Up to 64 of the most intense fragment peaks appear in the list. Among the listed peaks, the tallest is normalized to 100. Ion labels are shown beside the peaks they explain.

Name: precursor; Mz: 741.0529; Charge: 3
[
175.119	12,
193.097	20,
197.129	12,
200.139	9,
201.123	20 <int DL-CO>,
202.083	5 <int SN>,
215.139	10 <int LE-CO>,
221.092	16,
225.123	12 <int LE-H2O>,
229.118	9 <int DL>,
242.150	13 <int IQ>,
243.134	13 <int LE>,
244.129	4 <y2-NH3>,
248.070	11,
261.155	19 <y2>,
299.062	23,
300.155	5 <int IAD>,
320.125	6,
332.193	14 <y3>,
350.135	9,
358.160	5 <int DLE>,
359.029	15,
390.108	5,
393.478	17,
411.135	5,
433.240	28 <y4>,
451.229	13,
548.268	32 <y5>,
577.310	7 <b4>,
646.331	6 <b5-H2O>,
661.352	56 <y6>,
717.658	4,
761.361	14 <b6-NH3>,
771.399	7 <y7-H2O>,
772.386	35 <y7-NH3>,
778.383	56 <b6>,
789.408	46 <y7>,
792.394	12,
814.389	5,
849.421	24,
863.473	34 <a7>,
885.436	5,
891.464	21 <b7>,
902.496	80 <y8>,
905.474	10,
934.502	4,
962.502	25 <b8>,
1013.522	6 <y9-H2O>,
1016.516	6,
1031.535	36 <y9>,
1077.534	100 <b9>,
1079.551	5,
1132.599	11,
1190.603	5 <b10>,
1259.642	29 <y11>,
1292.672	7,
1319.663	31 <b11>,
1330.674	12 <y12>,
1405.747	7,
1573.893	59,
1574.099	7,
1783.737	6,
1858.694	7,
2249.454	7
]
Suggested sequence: KRYESNIADLEIQLDTANK, probability 0.99
Formula: C95H157N27O34; Precursor error: -0.8 ppm; Intensity explained: 69%; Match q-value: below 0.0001; Observed mass: 2220.137 Da; Order not fixed by the main ion series: K1-E4, S5-N6, N18-K19

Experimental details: Derived from Schistosoma mansoni. Conditions of this sample: material: esophageal fragment; time: adult, 45 days after mouse infection. The enzyme used for digestion was trypsin.